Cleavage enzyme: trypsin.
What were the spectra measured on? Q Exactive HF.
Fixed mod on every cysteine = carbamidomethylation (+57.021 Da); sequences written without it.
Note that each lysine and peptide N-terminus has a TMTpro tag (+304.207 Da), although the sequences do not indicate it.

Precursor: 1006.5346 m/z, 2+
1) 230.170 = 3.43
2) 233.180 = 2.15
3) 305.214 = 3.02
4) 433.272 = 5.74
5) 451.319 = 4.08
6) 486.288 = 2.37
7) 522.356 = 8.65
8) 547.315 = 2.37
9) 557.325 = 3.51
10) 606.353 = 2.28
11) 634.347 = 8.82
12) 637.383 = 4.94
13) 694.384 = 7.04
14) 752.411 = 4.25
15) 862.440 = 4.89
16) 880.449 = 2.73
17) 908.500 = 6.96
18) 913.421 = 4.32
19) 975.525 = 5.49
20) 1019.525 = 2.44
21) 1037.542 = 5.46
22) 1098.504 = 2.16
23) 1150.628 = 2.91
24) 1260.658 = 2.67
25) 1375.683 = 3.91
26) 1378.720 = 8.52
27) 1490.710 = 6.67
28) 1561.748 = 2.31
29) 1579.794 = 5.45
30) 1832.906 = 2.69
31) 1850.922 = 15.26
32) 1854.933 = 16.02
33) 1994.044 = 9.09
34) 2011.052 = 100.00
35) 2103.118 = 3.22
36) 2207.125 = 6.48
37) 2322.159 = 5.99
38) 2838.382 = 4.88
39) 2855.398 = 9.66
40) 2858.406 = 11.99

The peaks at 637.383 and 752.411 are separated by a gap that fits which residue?
Observed 115.028, residue mass 115.027, matched to aspartate (D).

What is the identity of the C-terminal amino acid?
K, lysine.

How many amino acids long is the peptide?
Its length is 14 residues.

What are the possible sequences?
QGGSPMIEGVDDAK
Probability correct: 0.99
Close rivals: -

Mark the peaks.
634.35 b4, 522.36 y2, 1378.72 y10, 908.50 y6, 1490.71 b12, 433.27 b1, 975.53 b7, 1037.54 y7, 1579.79 y13, 637.38 y3, 862.44 b6, 752.41 y4, 451.32 y1, 1375.68 b11, 305.21 cleaved tag, 1150.63 y8, 1260.66 b10, 1019.53 y7-H2O, 547.32 b3, 1561.75 b13, 606.35 a4

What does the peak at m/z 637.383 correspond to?
m/z 637.383: y3, the last 3 residues (DAK), charge 1+.

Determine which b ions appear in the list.
b1, b3, b4, b6, b7, b10, b11, b12 and b13.